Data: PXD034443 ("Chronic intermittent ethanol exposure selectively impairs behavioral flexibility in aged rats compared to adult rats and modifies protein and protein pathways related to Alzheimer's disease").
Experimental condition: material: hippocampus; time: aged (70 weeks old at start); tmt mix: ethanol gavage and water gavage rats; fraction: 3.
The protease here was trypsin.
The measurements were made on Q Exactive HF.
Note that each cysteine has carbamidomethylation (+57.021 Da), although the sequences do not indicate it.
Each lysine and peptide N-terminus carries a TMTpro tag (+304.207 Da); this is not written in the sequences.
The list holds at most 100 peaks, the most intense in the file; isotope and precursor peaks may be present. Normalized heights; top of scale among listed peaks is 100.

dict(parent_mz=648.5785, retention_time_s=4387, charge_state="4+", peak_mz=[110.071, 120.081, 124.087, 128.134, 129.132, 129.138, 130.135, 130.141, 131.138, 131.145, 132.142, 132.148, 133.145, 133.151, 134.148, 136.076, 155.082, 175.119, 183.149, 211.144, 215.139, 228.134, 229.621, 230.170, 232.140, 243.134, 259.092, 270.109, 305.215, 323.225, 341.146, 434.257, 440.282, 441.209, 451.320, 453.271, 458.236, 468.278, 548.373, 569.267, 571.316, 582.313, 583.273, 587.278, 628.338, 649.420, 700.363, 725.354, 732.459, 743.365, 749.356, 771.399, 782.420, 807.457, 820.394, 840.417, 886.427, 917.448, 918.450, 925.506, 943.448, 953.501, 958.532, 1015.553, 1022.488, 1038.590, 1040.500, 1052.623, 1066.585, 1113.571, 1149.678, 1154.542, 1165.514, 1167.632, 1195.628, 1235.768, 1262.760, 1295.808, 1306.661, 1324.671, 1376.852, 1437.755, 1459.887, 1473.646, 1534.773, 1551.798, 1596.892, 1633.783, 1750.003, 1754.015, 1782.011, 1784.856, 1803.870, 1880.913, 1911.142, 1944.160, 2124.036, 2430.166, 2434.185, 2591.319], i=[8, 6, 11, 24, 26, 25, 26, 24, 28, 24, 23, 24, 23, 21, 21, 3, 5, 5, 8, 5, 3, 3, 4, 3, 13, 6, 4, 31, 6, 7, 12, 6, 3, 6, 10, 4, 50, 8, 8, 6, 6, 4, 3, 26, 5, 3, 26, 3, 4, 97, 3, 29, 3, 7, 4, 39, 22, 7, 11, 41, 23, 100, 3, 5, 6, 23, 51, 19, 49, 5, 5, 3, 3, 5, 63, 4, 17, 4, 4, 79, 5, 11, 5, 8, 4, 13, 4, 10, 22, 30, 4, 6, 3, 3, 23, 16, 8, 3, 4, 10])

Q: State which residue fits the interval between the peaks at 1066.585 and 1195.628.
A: Difference 129.043, in line with glutamate (E) (residue mass 129.043).

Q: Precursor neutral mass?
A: Computed: 2590.285 Da. Method: (m/z − 1.00728) × 4.

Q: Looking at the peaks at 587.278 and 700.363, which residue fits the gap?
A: A gap of 113.085 fits leucine or isoleucine (L/I), residue mass 113.084.

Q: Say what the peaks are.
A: H immonium (110.071), reporter ion (128.134), reporter ion (129.132), reporter ion (129.138), reporter ion (130.135), reporter ion (130.141), reporter ion (131.138), reporter ion (131.145), reporter ion (132.142), reporter ion (132.148), reporter ion (133.145), reporter ion (133.151), reporter ion (134.148), PG internal (155.082), y1 (175.119), PL-CO internal (183.149), PL internal (211.144), IE-CO internal (215.139), LN internal (228.134), y4²⁺ (229.621), y2 (232.140), IE internal (243.134), EE internal (259.092), GDP internal (270.109), cleaved tag (305.215), PGDA internal (341.146), b1 (434.257), y4-NH3 (441.209), PLIE internal (453.271), y4 (458.236), y5-H2O (569.267), b2 (571.316), PLIEE internal (582.313), PGDALE internal (583.273), y5 (587.278), b3 (628.338), y6 (700.363), b4-H2O (725.354), b4 (743.365), y7 (771.399), b5 (840.417), y8 (886.427), a6 (925.506), y9 (943.448), b6 (953.501), y10-H2O (1022.488), a7 (1038.590), y10 (1040.500), b7 (1066.585), y11 (1154.542), a8 (1167.632), b8 (1195.628), b9-H2O (1306.661), b9 (1324.671), b10 (1437.755), b11-NH3 (1534.773), b11 (1551.798), b14-NH3 (1803.870)

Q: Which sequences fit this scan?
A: EHGDPLIEELNPGDALEPEGR (99%)

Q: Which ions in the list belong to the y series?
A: y1, y2, y4, y5, y6, y7, y8, y9, y10 and y11.

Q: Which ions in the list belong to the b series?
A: b1, b2, b3, b4, b5, b6, b7, b8, b9, b10 and b11.